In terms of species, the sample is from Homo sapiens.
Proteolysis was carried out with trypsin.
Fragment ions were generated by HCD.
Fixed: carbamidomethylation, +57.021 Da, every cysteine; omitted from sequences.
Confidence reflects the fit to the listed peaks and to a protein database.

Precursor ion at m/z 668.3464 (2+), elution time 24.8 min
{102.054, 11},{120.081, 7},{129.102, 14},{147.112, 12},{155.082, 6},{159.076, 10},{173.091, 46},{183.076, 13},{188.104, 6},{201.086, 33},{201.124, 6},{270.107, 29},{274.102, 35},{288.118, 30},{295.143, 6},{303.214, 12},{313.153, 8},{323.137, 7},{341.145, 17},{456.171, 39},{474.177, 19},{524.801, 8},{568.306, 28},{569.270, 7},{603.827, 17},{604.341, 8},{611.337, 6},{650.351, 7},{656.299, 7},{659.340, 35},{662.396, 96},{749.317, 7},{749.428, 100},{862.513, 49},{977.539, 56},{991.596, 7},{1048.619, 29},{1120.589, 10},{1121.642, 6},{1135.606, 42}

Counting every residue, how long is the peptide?
Length: 12 residues.

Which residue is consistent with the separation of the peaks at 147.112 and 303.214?
Gap: 156.102 | Match: arginine (R) | Residue mass: 156.101

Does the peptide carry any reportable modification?
No reportable modification.

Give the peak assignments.
102.054 (a1), 129.102 (y1-H2O), 147.112 (y1), 159.076 (internal-AS), 173.091 (a2), 183.076 (b2-H2O), 201.086 (b2), 201.124 (internal-LS), 270.107 (b3-H2O), 274.102 (internal-SAD), 288.118 (b3), 303.214 (y2), 341.145 (b4-H2O), 456.171 (b5-H2O), 474.177 (b5), 568.306 (y10++), 603.827 (y11++), 659.340 (prec-H2O++), 662.396 (y5), 749.428 (y6), 862.513 (y7), 977.539 (y8), 1135.606 (y10)

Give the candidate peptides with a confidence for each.
EASADLSPYVRK
How sure: confident

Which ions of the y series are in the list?
y1, y2, y5, y6, y7, y8, y10 and y11.

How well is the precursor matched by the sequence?
theoretical_mz=668.3488; error=-3.6 ppm.

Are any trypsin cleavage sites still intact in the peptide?
1, namely after R11.

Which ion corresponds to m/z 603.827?
Ion: y11++. m/z: 603.827. Corresponds to the last 11 residues (ASADLSPYVRK), charge 2+.